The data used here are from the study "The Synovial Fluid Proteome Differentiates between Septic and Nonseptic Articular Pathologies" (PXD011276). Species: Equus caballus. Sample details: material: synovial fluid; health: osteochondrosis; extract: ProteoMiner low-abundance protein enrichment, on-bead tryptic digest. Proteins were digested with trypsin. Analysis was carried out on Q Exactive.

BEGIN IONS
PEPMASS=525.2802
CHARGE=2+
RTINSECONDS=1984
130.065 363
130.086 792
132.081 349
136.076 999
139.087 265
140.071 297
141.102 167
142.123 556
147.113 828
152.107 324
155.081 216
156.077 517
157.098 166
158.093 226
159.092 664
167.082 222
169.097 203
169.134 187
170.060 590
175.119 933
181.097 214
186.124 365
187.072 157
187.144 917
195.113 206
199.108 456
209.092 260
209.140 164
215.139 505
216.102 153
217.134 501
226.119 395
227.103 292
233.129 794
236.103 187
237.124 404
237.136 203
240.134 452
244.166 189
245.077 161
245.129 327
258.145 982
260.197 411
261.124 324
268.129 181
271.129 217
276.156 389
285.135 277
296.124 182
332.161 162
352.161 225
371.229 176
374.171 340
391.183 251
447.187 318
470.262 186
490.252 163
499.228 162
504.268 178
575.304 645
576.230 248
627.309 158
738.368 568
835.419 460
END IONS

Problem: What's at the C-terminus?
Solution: Lysine (K)

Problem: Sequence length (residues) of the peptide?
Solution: It contains 9 residues.

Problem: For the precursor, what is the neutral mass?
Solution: A neutral mass of 1048.546 Da follows from (m/z − 1.00728) × 2.

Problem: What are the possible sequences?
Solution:
1) LTPYADELK: high, 99%

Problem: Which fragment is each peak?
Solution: 147.113 = y1; 260.197 = y2; 504.268 = y4; 575.304 = y5; 738.368 = y6; 835.419 = y7; 215.139 = b2; 130.086 = y1-NH3; 371.229 = y3-H2O; 187.144 = a2; 332.161 = internal PYA; 447.187 = internal PYAD; 576.230 = internal PYADE; 136.076 = Y immonium

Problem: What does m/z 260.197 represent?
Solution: The ion at m/z 260.197 is y2, corresponding to the last 2 residues (LK), charge 1+.